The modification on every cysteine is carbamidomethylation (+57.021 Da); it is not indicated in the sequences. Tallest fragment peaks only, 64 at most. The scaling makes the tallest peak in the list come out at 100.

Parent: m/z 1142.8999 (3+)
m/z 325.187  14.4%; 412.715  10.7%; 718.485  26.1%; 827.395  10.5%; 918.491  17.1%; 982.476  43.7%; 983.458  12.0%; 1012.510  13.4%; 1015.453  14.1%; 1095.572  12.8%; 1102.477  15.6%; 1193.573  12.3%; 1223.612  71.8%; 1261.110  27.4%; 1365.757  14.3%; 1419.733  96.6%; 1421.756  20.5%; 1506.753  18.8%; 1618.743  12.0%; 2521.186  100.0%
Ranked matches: {"FASVSITLSPPSDIFDDQSPVGAIFDTETLEK": 0.60, "other": 0.40}
Observed mass: 3425.678 Da
Interpreted peaks: internal PVGA = 325.187, y8 = 982.476, y9 = 1095.572, y11 = 1223.612, y23²⁺ = 1261.110, y13 = 1419.733, y14 = 1506.753, y23 = 2521.186

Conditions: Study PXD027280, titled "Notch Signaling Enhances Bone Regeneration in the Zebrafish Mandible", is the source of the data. The sample was sourced from Danio rerio. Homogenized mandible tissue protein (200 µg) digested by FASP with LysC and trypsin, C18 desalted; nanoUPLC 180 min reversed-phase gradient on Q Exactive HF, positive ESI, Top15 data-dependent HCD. The sample: material: regenerating mandible tissue. Protease: trypsin. The data come from Q Exactive HF. Where isotope peaks gave a fragment's charge, it was converted to its singly charged m/z.